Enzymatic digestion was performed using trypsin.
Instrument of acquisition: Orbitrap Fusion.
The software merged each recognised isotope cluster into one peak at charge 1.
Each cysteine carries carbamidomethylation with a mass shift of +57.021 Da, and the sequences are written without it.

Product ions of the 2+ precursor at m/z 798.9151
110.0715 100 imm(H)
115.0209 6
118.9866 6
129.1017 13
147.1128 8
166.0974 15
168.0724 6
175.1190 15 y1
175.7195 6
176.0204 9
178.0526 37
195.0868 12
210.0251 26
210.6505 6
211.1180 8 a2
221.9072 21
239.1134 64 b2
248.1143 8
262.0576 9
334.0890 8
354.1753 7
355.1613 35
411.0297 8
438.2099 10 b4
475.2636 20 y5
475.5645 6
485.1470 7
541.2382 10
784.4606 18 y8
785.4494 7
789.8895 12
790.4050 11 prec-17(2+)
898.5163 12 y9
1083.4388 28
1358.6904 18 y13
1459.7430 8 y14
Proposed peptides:
  HTAQNFNPLVATAGR	0.99
Modifications: none
Formula: C69H109N23O21
Theoretical neutral mass: 1595.8168 Da
Explained intensity: 47%
Cleavages seen: 7 of 14
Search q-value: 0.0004
Observed mass: 1595.816 Da